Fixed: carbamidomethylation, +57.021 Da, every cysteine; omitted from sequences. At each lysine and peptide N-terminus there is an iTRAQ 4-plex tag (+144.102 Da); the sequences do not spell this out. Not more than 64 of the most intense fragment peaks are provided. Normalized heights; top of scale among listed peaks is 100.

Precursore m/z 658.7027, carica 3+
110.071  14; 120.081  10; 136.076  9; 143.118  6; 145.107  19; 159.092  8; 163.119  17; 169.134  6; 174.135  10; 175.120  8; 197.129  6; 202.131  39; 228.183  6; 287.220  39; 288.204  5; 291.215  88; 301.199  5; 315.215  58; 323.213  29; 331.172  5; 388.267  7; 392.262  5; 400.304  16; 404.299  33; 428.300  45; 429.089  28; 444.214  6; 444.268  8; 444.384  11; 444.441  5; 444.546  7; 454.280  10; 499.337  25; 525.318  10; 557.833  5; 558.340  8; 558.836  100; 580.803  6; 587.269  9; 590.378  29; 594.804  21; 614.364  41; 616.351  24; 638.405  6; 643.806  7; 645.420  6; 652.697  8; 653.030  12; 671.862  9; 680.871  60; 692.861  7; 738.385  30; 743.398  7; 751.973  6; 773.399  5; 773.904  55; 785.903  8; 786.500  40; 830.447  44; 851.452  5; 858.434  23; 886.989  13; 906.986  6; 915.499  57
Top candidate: GILADEDSSRPVWLK - 0.99
Modified residues: only the fixed ones; Molecular formula: C83[13C]6H144N22[15N]2O26; Precursor error: +1.9 ppm; Explained intensity: 72%; Cleavages seen: 11 of 14; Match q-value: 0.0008; Organism: Homo sapiens
Labelled peaks: 291.215 (y1); 404.299 (y2); 590.378 (y3); 786.500 (y5); 558.836 (y8^2+); 616.351 (y9^2+); 680.871 (y10^2+); 738.385 (y11^2+); 773.904 (y12^2+); 830.447 (y13^2+); 886.989 (y14^2+); 202.131 (b1); 315.215 (b2); 428.300 (b3); 499.337 (b4); 614.364 (b5); 858.434 (b7); 594.804 (b10^2+); 692.861 (b12^2+); 785.903 (b13^2+); 671.862 (y10-18^2+); 174.135 (a1); 287.220 (a2); 400.304 (a3); 652.697 (precursor-18^3+); 653.030 (precursor-17^3+); 169.134 (internal PV-28); 197.129 (internal PV); 331.172 (internal SSR); 159.092 (imm. W)

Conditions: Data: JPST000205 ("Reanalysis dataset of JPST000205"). Sample from Homo sapiens. Quantitative proteomics comparing a metastatic clone of the colorectal cancer cell line HCT116 with its non-metastatic parent clone. Samples were iTRAQ 4-plex labelled (metastatic: 116/117. Conditions of this sample: strain: HCT116; material: cells; health: colorectal cancer; itraq mix: metastatic clone (116, 117) vs non-metastatic parent clone (114, 115). The peptides come from proteins digested with trypsin. Spectrometer: LTQ Orbitrap Velos.